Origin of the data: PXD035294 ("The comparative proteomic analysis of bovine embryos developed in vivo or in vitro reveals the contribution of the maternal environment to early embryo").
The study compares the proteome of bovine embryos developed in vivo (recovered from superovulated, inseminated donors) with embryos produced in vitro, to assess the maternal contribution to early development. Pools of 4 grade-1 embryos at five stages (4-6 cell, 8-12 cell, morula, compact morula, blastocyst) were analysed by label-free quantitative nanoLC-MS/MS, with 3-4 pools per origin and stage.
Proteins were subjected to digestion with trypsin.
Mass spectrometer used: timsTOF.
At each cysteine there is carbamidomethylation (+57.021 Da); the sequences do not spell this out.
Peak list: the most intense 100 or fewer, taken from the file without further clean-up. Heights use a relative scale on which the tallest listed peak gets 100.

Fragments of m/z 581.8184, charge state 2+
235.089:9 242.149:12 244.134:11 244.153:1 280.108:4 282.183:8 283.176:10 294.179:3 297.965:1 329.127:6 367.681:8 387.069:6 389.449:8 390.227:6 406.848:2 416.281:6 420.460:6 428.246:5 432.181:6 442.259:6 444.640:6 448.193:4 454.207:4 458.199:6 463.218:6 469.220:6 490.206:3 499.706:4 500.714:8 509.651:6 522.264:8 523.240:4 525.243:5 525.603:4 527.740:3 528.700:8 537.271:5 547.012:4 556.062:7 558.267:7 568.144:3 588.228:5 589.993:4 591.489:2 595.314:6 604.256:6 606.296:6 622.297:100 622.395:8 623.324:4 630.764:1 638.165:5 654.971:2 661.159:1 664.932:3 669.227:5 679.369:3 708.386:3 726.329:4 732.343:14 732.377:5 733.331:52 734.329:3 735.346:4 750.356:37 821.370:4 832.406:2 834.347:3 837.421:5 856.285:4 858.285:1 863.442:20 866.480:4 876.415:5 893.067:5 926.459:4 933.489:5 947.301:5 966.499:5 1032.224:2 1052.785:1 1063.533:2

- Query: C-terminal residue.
  K = lysine.

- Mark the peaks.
  282.183 b3-H2O, 294.179 y2, 329.127 internal PAC, 454.207 y3, 525.243 y4, 622.297 y5, 733.331 y6-NH3, 734.329 y6-NH3 isotope, 750.356 y6, 863.442 y7

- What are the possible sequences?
  VSIIQPACFK [99%]

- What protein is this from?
  11-beta-hydroxysteroid dehydrogenase type 2 (HSD11B2, O77667), residues 257 to 266.

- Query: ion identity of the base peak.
  m/z 622.297 = y5; the last 5 residues (PACFK), charge 1+.

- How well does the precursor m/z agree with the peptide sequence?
  A theoretical m/z of 581.8181 puts the error at +0.5 ppm.

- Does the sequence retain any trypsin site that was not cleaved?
  Zero.